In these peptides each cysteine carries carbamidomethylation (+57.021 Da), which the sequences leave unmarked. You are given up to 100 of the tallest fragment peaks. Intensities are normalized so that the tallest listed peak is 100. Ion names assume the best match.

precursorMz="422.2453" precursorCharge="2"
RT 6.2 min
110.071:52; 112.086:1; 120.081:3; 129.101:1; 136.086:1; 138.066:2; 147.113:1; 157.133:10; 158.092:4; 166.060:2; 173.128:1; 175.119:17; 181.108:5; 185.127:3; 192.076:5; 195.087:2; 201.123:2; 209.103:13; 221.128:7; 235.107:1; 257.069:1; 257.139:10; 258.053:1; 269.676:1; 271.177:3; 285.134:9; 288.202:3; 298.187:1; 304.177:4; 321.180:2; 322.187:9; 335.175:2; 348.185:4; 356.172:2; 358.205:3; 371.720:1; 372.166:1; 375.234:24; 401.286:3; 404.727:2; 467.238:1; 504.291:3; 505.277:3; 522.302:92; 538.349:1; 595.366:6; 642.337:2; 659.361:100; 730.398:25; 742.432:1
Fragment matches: y1 +R at 175.119, y2 +L at 288.202, y3 +L at 401.286, y4 +H at 538.349, y4^2+ at 269.676, y5 +G at 595.366, y5^2+ at 298.187, y6 +F at 742.432, y6^2+ at 371.720, y1-NH3 at 158.092, y2-NH3 at 271.177, a2 at 221.128, immonium H at 110.071, immonium R-NH3 at 112.086, immonium F at 120.081
Candidate peptides: {"TFGHLLR": "likely, 80%", "AIHSIFR": "unlikely, 15%"}
The fragments do not clearly separate these candidates.
Measured neutral mass: 842.476 Da

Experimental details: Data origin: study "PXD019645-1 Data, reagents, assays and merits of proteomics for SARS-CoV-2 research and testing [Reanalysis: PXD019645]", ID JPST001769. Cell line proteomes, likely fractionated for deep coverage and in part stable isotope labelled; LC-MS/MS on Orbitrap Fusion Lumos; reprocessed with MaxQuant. Proteins were proteolysed with trypsin. MS instrument: Orbitrap Fusion Lumos.